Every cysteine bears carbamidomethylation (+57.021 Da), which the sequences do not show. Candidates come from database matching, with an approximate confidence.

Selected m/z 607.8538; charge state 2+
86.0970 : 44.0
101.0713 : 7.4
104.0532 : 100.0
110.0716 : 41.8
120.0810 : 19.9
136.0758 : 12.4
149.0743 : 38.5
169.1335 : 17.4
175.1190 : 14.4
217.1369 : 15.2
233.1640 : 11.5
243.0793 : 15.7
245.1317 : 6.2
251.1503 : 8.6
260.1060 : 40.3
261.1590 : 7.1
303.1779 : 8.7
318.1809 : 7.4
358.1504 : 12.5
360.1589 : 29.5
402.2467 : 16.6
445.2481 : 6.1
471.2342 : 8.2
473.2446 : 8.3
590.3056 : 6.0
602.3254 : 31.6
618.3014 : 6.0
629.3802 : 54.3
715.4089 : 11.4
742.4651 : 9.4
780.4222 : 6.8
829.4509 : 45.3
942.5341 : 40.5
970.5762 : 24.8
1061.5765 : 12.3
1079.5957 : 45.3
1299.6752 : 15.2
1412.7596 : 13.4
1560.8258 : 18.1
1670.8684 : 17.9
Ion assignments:
* 175.1190 = y1
* 629.3802 = y5
* 742.4651 = y6
* 970.5762 = y8
* 245.1317 = b2
* 360.1589 = b3
* 473.2446 = b4
* 217.1369 = a2
* 445.2481 = a4
* 86.0970 = Imm-L/I
* 104.0532 = Imm-M
Interpretation: IMDLIPIMLR
Certainty: secure, 99%
Mods: none; Monoisotopic mass: 1213.6927 Da; Precursor mass error: +0.3 ppm; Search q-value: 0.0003

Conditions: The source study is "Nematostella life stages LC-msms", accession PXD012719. Sample origin: Nematostella vectensis. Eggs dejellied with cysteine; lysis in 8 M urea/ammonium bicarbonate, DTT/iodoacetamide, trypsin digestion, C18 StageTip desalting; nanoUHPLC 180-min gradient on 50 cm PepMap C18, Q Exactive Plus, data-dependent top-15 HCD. Proteolysis: trypsin. The software merged each recognised isotope cluster into one peak at charge 1.